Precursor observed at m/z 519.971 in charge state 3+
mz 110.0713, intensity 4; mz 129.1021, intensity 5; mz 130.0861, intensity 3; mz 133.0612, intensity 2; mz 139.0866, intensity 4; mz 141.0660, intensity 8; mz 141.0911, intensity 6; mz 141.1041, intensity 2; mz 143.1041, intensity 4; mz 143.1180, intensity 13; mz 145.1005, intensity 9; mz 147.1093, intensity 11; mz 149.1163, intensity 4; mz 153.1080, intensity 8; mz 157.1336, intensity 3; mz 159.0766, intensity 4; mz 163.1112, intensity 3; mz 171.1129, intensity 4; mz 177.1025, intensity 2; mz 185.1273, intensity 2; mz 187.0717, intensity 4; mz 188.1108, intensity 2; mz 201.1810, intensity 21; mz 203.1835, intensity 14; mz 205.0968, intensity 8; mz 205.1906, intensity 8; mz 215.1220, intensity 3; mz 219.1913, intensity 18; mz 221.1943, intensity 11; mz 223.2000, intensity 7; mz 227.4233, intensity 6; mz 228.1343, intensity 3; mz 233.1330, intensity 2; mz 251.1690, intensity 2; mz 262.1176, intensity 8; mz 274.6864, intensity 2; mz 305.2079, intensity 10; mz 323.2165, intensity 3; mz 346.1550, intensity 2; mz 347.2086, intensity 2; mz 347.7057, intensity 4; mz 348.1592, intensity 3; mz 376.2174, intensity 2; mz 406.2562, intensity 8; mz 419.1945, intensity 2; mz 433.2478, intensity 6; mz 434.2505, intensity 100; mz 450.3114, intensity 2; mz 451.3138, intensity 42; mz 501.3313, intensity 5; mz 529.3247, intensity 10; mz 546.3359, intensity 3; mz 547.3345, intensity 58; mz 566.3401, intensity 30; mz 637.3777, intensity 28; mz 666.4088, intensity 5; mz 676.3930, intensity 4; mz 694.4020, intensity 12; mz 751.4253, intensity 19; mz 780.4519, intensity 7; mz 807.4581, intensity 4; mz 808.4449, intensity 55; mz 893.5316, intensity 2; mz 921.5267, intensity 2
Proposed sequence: (itraq8)-EIFGGIADK(itraq8)
Reliability: 99%
Molecular formula: C57[13C]14H116N16[15N]2O20; Intensity explained: 68%
Ion assignments:
GI-CO internal	143.12
IA-CO internal	157.13
AD-CO internal	159.08
GI internal	171.11
FG-CO internal	177.10
IA internal	185.13
AD internal	187.07
FG internal	205.10
GGI internal	228.13
FGG internal	262.12
cleaved tag	305.21
a1	406.26
b1	434.25
y1	451.31
b2-H2O	529.32
b2	547.33
y2	566.34
y3	637.38
a3	666.41
b3-H2O	676.39
b3	694.40
b4	751.43
a5	780.45
b5	808.44
a6	893.53
b6	921.53

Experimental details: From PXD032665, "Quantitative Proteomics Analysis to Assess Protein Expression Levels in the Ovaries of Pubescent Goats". The specimen is from Capra hircus. Experimental condition: strain: Anhui white goat; material: ovary; itraq mix: prepubertal and pubertal ovaries. Enzyme: trypsin. MS used: Q Exactive HF.